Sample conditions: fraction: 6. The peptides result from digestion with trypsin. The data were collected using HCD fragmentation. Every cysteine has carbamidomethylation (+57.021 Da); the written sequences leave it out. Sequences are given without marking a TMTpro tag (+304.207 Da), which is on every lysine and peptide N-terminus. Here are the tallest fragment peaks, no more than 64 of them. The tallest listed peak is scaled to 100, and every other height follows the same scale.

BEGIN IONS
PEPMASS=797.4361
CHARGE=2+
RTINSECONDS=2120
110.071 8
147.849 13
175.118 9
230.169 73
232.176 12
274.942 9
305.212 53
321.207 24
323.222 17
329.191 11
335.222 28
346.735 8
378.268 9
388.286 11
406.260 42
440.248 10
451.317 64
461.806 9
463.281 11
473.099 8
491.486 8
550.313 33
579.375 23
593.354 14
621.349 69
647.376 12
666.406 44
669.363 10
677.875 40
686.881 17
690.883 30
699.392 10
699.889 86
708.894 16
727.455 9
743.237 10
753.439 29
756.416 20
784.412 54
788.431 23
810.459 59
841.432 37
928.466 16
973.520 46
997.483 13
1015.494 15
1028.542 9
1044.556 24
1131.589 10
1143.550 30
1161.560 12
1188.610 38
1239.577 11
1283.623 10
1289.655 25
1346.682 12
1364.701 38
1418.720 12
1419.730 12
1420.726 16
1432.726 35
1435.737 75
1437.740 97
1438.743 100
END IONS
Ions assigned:
* 451.317 = y1 +K
* 579.375 = y2 +Q
* 666.406 = y3 +S
* 753.439 = y4 +S
* 810.459 = y5 +G
* 973.520 = y6 +Y
* 1044.556 = y7 +A
* 1131.589 = y8 +S
* 1188.610 = y9 +G
* 406.260 = b1 +T
* 463.281 = b2 +G
* 550.313 = b3 +S
* 621.349 = b4 +A
* 784.412 = b5 +Y
* 841.432 = b6 +G
* 928.466 = b7 +S
* 1015.494 = b8 +S
* 1143.550 = b9 +Q
* 997.483 = b8-H2O
* 378.268 = a1
* 593.354 = a4
* 756.416 = a5
* 788.431 = parent-H2O++
* 305.212 = tag ion
Interpretation: TGSAYGSSQK - near certain, 99%
Chemical formula: C56[13C]14H114N14[15N]4O23; Monoisotopic mass: 1592.8655 Da; Precursor mass error: -4.9 ppm; Matched intensity: 45%; Backbone bonds with an ion: 9 of 9